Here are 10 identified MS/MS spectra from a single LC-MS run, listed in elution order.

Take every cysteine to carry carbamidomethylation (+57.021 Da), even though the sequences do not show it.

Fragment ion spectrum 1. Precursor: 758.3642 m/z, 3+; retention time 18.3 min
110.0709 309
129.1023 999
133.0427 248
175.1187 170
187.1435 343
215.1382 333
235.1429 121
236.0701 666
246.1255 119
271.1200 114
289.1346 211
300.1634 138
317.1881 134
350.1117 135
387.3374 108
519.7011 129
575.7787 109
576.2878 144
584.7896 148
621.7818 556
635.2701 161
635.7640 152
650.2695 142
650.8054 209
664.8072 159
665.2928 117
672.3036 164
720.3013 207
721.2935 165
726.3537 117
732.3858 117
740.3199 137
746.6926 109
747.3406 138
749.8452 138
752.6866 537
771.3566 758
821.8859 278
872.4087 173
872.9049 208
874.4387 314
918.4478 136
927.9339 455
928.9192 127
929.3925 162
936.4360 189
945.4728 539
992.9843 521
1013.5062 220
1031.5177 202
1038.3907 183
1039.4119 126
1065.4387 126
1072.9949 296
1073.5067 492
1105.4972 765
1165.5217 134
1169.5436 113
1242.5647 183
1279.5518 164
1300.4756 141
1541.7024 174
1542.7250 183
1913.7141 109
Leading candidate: KCLQTTPTTHCADNNTIAAR - 0.99
Ions assigned: immonium H at 110.0709, immonium C(cam) at 133.0427, y(1) at 175.1187, internal TI-CO at 187.1435, internal TI at 215.1382, b(2)-H2O at 271.1200, b(2) at 289.1346, y(3)-NH3 at 300.1634, y(3) at 317.1881, b(10)-H2O++ at 575.7787, b(10)-NH3++ at 576.2878, b(10)++ at 584.7896, y(11)++ at 621.7818, b(11)++ at 664.8072, y(12)++ at 672.3036, prec-NH3+++ at 752.6866, y(14)++ at 771.3566, y(15)++ at 821.8859, y(16)++ at 872.4087, y(16)++ isotope at 872.9049, y(8) at 874.4387, y(17)-NH3++ at 927.9339, y(17)++ at 936.4360, y(9) at 945.4728, y(18)++ at 992.9843, b(9)-H2O at 1013.5062, b(9) at 1031.5177, y(19)++ at 1072.9949, y(10) at 1105.4972, y(11) at 1242.5647, y(14) at 1541.7024

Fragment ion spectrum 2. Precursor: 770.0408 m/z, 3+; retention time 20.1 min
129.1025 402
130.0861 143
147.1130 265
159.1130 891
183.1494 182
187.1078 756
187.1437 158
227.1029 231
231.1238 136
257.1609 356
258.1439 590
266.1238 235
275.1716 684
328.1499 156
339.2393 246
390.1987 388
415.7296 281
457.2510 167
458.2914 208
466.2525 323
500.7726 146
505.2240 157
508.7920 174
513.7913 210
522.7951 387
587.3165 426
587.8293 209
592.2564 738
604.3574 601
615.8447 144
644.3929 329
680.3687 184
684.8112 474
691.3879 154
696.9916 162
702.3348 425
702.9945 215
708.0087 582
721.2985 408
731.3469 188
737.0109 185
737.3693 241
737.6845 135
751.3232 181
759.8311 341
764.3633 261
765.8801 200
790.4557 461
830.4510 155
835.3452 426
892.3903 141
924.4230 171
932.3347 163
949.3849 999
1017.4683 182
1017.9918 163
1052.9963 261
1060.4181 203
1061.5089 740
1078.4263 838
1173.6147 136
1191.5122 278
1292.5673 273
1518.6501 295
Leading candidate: VSPLKHQPETLENNESDDQK - 0.99
Ions assigned: y(1)-H2O at 129.1025, y(1)-NH3 at 130.0861, y(1) at 147.1130, a(2) at 159.1130, b(2) at 187.1078, internal PE at 227.1029, y(2)-H2O at 257.1609, y(2)-NH3 at 258.1439, internal HQ at 266.1238, y(2) at 275.1716, internal PET at 328.1499, internal PLK at 339.2393, y(3) at 390.1987, y(4) at 505.2240, y(5) at 592.2564, internal PLKHQ at 604.3574, b(11)++ at 615.8447, b(6)-H2O at 644.3929, b(12)++ at 680.3687, y(18)+++ at 708.0087, y(6) at 721.2985, y(13)-NH3++ at 751.3232, y(13)++ at 759.8311, prec-NH3+++ at 764.3633, b(7) at 790.4557, y(7) at 835.3452, y(15)++ at 892.3903, y(8) at 949.3849, b(18)++ at 1017.4683, y(18)-NH3++ at 1052.9963, y(9)-H2O at 1060.4181, y(18)++ at 1061.5089, y(9) at 1078.4263, y(10) at 1191.5122, y(11) at 1292.5673, y(13) at 1518.6501

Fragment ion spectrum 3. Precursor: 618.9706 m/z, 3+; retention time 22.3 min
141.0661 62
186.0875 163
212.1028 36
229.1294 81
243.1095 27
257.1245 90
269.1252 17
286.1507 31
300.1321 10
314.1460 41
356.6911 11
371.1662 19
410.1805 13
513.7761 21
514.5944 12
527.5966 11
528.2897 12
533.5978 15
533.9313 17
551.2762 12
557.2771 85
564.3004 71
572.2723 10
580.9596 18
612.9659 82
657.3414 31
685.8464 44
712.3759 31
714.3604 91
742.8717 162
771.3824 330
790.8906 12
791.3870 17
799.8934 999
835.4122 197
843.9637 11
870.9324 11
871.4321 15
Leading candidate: GGAAGGGGGWTSRAPSPQAGR - 0.99
Ions assigned: b(3) at 186.0875, a(4) at 229.1294, internal AGGG at 243.1095, b(4) at 257.1245, y(3)-NH3 at 286.1507, b(5) at 314.1460, y(7)++ at 356.6911, b(6) at 371.1662, b(7)-H2O at 410.1805, y(10)++ at 513.7761, y(5) at 528.2897, y(18)+++ at 557.2771, y(11)++ at 564.3004, b(14)++ at 572.2723, y(19)+++ at 580.9596, prec-H2O+++ at 612.9659, y(12)++ at 657.3414, y(13)++ at 685.8464, y(7) at 712.3759, y(14)++ at 714.3604, y(15)++ at 742.8717, y(16)++ at 771.3824, y(17)-H2O++ at 790.8906, y(17)-NH3++ at 791.3870, y(17)++ at 799.8934, y(18)++ at 835.4122, y(19)++ at 870.9324, y(19)++ isotope at 871.4321

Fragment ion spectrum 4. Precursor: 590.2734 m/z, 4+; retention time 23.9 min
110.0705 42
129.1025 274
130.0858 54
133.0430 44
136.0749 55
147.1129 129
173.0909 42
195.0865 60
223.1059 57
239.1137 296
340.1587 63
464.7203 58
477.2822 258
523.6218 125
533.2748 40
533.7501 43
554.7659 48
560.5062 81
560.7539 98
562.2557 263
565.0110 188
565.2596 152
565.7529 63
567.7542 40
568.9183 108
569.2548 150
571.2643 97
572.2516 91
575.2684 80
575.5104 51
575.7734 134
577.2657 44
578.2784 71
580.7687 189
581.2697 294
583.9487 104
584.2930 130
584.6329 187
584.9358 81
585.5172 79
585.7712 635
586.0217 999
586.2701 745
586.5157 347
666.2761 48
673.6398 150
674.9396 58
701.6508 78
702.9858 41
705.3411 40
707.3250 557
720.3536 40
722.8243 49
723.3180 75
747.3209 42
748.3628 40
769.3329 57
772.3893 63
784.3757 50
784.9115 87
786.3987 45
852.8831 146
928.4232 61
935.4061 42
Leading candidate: THTGEKPYICNECGKGFTMK - 0.90
Ions assigned: immonium H at 110.0705, y(1)-H2O at 129.1025, y(1)-NH3 at 130.0858, immonium C(cam) at 133.0430, immonium Y at 136.0749, y(1) at 147.1129, b(2) at 239.1137, b(3) at 340.1587, y(8)++ at 464.7203, y(19)++++ at 565.0110, y(19)++++ isotope at 565.2596, y(14)+++ at 568.9183, y(14)+++ isotope at 569.2548, y(10)-H2O++ at 577.2657, prec-H2O++++ at 585.7712, prec-NH3++++ at 586.0217, y(10)++ at 586.2701, y(11)++ at 666.2761, y(17)+++ at 673.6398, y(18)+++ at 707.3250, y(12)++ at 722.8243, y(14)++ at 852.8831, y(8) at 928.4232

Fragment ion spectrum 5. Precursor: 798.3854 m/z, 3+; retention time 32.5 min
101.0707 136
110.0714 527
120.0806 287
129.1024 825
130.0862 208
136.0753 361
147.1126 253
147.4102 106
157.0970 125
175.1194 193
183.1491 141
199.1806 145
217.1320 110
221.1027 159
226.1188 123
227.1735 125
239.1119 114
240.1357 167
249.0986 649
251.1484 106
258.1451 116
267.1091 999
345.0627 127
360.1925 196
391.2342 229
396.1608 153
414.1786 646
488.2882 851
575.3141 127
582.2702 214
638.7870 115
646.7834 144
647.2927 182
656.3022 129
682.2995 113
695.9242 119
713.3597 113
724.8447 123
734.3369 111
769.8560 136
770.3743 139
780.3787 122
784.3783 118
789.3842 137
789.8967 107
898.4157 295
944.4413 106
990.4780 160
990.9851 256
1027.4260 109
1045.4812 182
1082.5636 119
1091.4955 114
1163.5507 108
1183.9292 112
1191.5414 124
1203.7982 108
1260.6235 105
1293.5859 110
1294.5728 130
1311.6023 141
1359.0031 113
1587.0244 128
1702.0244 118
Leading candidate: EHFPAGRNTWDHQEISPPFK - 0.90
Ions assigned: immonium Q at 101.0707, immonium H at 110.0714, immonium F at 120.0806, y(1)-H2O at 129.1024, y(1)-NH3 at 130.0862, y(1) at 147.1126, internal PAG at 226.1188, a(2) at 239.1119, b(2)-H2O at 249.0986, b(2) at 267.1091, y(3) at 391.2342, b(3)-H2O at 396.1608, b(3) at 414.1786, y(4) at 488.2882, y(5) at 575.3141, b(5) at 582.2702, b(11)-H2O++ at 647.2927, b(11)++ at 656.3022, y(12)-NH3++ at 734.3369, b(16)-H2O++ at 944.4413, y(17)++ at 990.4780, y(17)++ isotope at 990.9851, y(9) at 1082.5636, b(11)-H2O at 1293.5859, b(11)-NH3 at 1294.5728, b(11) at 1311.6023

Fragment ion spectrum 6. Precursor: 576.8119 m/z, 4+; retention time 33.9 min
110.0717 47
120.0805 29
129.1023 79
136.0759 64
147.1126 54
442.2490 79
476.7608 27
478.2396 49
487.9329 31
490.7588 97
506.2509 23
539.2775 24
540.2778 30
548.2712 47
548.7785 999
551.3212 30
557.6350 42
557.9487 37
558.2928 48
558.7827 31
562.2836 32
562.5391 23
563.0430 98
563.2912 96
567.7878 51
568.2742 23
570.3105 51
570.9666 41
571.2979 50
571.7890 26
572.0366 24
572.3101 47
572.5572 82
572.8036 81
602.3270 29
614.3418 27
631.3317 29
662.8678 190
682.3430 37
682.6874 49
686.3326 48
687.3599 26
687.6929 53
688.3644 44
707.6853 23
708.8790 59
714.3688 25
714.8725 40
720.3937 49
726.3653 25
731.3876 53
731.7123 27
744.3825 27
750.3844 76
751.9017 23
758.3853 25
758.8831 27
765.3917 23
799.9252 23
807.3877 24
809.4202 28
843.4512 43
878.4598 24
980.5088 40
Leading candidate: LSCRAVGVHPPLELSHYQIK - 0.99
Ions assigned: immonium H at 110.0717, y(1)-H2O at 129.1023, immonium Y at 136.0759, y(1) at 147.1126, y(11)+++ at 442.2490, y(12)+++ at 487.9329, b(9)++ at 490.7588, b(10)++ at 539.2775, y(4) at 551.3212, prec-H2O++++ at 572.3101, prec-NH3++++ at 572.5572, prec-NH3++++ isotope at 572.8036, y(10)++ at 614.3418, y(11)++ at 662.8678, b(18)+++ at 682.3430, b(6) at 687.3599, b(13)++ at 708.8790, b(7)-H2O at 726.3653, y(12)++ at 731.3876, b(7) at 744.3825, y(6)-NH3 at 758.3853, b(15)-H2O++ at 799.9252, b(8) at 843.4512, b(9) at 980.5088

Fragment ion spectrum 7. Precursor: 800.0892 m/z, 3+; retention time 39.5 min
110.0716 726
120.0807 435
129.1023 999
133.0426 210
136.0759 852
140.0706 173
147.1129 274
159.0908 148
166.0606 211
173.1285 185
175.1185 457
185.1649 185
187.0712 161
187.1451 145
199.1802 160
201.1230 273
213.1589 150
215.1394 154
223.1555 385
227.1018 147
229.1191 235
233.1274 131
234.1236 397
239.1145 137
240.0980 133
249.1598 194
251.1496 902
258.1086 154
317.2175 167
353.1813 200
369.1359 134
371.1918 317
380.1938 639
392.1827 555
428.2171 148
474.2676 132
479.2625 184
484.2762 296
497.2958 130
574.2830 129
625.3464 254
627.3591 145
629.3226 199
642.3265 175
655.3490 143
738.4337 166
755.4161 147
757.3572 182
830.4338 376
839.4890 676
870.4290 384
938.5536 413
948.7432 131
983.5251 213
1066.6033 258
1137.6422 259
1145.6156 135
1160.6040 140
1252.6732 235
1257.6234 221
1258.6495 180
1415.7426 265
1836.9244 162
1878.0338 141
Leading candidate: LHEVYIDIYDAQVTLQKGHR - 0.99
Ions assigned: immonium H at 110.0716, immonium Y at 136.0759, internal VT-CO at 173.1285, y(1) at 175.1185, internal DA at 187.0712, internal TL-CO at 187.1451, internal VT at 201.1230, internal TL at 215.1394, a(2) at 223.1555, internal EV at 229.1191, b(2) at 251.1496, b(3) at 380.1938, internal EVY at 392.1827, b(4) at 479.2625, y(4) at 497.2958, y(5) at 625.3464, b(5) at 642.3265, y(6) at 738.4337, b(6) at 755.4161, y(7) at 839.4890, b(7) at 870.4290, y(8) at 938.5536, b(8) at 983.5251, y(9) at 1066.6033, y(10) at 1137.6422, y(11) at 1252.6732, y(12) at 1415.7426

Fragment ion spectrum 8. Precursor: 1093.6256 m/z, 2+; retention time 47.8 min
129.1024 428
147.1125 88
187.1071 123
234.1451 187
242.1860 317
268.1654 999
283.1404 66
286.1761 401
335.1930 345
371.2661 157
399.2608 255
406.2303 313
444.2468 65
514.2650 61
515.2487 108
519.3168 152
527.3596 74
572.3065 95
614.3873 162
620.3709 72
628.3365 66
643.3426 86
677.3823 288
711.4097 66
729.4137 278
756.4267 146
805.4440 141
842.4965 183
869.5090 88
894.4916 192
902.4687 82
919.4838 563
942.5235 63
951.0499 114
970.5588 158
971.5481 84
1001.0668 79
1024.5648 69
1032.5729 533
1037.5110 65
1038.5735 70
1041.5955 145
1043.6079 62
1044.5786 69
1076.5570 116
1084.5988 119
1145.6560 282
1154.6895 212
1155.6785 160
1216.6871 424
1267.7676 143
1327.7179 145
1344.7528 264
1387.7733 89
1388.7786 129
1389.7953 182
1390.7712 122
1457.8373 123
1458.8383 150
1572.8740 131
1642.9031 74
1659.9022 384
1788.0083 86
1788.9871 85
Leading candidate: VSVLKSDLQAIINQGTLATSK - 0.99
Ions assigned: y(1)-H2O at 129.1024, y(1) at 147.1125, b(2) at 187.1071, y(2) at 234.1451, internal LK at 242.1860, b(3)-H2O at 268.1654, b(3) at 286.1761, y(3) at 335.1930, a(4) at 371.2661, b(4) at 399.2608, y(4) at 406.2303, internal LKSD at 444.2468, y(5) at 519.3168, b(5) at 527.3596, b(6) at 614.3873, y(6) at 620.3709, y(7) at 677.3823, b(7)-H2O at 711.4097, b(7) at 729.4137, y(8) at 805.4440, b(8) at 842.4965, y(17)++ at 894.4916, y(9)-NH3 at 902.4687, y(9) at 919.4838, y(18)-NH3++ at 942.5235, y(18)++ at 951.0499, b(9) at 970.5588, b(10)-NH3 at 1024.5648, y(10) at 1032.5729, b(10) at 1041.5955, y(11) at 1145.6560, b(11) at 1154.6895, y(12) at 1216.6871, b(12) at 1267.7676, y(13)-NH3 at 1327.7179, y(13) at 1344.7528, y(14) at 1457.8373, y(14) isotope at 1458.8383, y(15) at 1572.8740, y(16) at 1659.9022, y(17) at 1788.0083

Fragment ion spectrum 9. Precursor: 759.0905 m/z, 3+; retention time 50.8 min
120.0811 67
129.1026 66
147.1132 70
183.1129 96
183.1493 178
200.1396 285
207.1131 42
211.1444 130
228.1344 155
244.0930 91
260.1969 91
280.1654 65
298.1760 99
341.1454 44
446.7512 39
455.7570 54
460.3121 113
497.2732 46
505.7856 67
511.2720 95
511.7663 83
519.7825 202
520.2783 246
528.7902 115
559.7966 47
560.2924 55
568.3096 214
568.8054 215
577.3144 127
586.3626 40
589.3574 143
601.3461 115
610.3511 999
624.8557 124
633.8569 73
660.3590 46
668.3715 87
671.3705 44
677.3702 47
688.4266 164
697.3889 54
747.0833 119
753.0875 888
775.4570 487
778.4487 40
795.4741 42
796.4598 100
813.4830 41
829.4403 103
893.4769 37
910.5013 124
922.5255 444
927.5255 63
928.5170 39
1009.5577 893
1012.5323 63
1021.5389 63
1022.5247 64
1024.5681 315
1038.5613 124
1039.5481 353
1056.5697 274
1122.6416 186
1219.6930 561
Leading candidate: QVGTKLSVNEPLSFSVESILK - 0.99
Ions assigned: immonium F at 120.0811, y(1)-H2O at 129.1026, y(1) at 147.1132, internal PL-CO at 183.1493, a(2) at 200.1396, internal PL at 211.1444, b(2) at 228.1344, internal NE at 244.0930, y(2) at 260.1969, internal PLS-H2O at 280.1654, internal PLS at 298.1760, internal NEP at 341.1454, b(9)-NH3++ at 455.7570, y(4) at 460.3121, b(5)-NH3 at 497.2732, b(10)-H2O++ at 519.7825, b(10)-NH3++ at 520.2783, b(10)++ at 528.7902, b(11)-H2O++ at 568.3096, b(11)-NH3++ at 568.8054, b(11)++ at 577.3144, y(5) at 589.3574, y(11)-H2O++ at 601.3461, y(11)++ at 610.3511, b(12)-H2O++ at 624.8557, b(12)++ at 633.8569, b(13)-H2O++ at 668.3715, b(13)++ at 677.3702, y(6) at 688.4266, b(7)-NH3 at 697.3889, prec-H2O+++ at 753.0875, y(7) at 775.4570, b(8)-H2O at 795.4741, b(8)-NH3 at 796.4598, b(8) at 813.4830, b(9)-NH3 at 910.5013, y(8) at 922.5255, b(9) at 927.5255, y(9) at 1009.5577, y(19)++ at 1024.5681, b(10)-H2O at 1038.5613, b(10)-NH3 at 1039.5481, b(10) at 1056.5697, y(10) at 1122.6416, y(11) at 1219.6930

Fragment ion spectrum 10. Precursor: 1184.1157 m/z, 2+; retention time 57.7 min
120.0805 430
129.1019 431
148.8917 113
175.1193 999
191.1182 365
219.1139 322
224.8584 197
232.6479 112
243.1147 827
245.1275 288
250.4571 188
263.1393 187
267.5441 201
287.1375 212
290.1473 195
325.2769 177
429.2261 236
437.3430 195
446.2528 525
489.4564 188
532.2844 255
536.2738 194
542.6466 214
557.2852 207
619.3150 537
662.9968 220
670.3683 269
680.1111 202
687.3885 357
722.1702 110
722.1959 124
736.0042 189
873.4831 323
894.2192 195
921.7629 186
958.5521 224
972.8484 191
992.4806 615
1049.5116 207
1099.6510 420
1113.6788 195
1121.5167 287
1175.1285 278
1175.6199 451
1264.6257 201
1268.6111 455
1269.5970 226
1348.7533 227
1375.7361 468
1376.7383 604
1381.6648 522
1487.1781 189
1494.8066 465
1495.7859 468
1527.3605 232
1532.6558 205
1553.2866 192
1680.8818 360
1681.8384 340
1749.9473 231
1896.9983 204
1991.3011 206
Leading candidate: AFARQLWLLFEFPESSQAAR - 0.99
Ions assigned: immonium F at 120.0805, y(1) at 175.1193, a(2) at 191.1182, b(2) at 219.1139, internal FP at 245.1275, internal SQA at 287.1375, b(3) at 290.1473, b(4)-NH3 at 429.2261, b(4) at 446.2528, y(5) at 532.2844, b(5)-NH3 at 557.2852, y(6) at 619.3150, b(6)-NH3 at 670.3683, b(6) at 687.3885, b(7) at 873.4831, y(9) at 992.4806, b(9) at 1099.6510, y(10) at 1121.5167, prec-H2O++ at 1175.1285, prec-NH3++ at 1175.6199, y(11) at 1268.6111, b(11) at 1375.7361, b(11) isotope at 1376.7383, y(12) at 1381.6648

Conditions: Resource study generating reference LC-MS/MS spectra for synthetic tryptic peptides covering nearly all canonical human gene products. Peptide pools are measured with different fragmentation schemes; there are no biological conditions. Sample conditions: run type: standard. Precursors were fragmented using HCD. Sample: chemically synthesised peptides.